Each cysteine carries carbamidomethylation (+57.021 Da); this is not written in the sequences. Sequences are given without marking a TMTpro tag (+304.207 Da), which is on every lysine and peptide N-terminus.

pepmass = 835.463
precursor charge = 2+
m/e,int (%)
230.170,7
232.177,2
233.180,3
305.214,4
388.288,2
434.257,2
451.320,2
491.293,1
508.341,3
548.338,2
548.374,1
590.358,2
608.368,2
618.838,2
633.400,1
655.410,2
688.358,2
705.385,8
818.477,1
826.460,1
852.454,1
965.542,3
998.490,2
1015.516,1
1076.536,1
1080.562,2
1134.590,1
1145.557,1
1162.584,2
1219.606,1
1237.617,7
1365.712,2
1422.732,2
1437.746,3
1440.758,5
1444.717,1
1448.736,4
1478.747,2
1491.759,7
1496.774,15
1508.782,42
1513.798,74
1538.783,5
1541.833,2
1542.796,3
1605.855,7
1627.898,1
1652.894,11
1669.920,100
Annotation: y1 +K at 451.320, y2 +G at 508.341, y3 +F at 655.410, y4 +Y at 818.477, y5 +F at 965.542, y6 +D at 1080.562, y7^2 +R at 618.838, b1 +E at 434.257, b2 +R at 590.358, b3 +D at 705.385, b4 +F at 852.454, b5 +Y at 1015.516, b6 +F at 1162.584, b7 +G at 1219.606, b3-NH3 at 688.358, b5-NH3 at 998.490, b6-NH3 at 1145.557, a6 at 1134.590, prec-H2O^2 at 826.460, prec at 1669.920, intact tag at 305.214
Proposed peptide: ERDFYFGK
Estimated confidence: 90%
Modifications: only the fixed ones
Calculated mass: 1668.9121 Da
Share of listed intensity explained: 40%
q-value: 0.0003
Precursor neutral mass: 1668.911 Da
Stretches of unproven order: none

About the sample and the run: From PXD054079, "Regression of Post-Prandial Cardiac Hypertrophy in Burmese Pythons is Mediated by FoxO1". organism=Python bivittatus. Conditions of this sample: material: heart ventricle tissue; mixed: pooled feeding timepoints (TMT multiplex). Proteins were subjected to digestion with trypsin. For these measurements the instrument was Q Exactive HF-X. The software merged each recognised isotope cluster into one peak at charge 1.